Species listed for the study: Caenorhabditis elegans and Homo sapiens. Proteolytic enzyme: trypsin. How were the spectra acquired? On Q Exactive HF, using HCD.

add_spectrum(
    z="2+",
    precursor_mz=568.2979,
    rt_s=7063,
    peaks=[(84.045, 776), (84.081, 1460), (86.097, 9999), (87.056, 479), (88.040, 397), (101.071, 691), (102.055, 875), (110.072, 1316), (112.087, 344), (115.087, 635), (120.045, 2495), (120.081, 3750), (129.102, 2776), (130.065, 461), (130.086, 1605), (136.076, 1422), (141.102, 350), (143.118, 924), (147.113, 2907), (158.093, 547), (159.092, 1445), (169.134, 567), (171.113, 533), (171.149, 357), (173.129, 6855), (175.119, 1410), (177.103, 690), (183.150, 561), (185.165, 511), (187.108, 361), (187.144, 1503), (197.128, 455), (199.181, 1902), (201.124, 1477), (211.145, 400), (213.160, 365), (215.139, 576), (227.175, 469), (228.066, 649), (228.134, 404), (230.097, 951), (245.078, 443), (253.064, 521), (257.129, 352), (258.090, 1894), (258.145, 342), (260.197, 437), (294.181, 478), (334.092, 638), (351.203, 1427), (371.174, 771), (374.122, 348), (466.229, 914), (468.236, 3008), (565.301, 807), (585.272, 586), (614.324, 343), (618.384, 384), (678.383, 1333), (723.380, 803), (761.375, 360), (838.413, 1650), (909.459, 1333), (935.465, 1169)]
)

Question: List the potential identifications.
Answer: SIPC[Carbamidomethyl]LVDGFK, 0.99

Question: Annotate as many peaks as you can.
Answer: imm. L/I = 86.10, a2 = 173.13, imm. F = 120.08, y8^2+ = 468.24, y1 = 147.11, y1-H2O = 129.10, internal PC[Carbamidomethyl] = 258.09, y7 = 838.41, y1-NH3 = 130.09, b2 = 201.12, imm. K-NH3 = 84.08, y3 = 351.20, y6 = 678.38, y8 = 935.47, internal PC[Carbamidomethyl]-CO = 230.10, y4 = 466.23, y5 = 565.30, internal IPC[Carbamidomethyl] = 371.17, internal PC[Carbamidomethyl]LVD = 585.27, internal IP-CO = 183.15, internal LV-CO = 185.17, y2 = 294.18, internal IP = 211.15, imm. D = 88.04, internal LV = 213.16

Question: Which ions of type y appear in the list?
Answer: y1, y2, y3, y4, y5, y6, y7 and y8.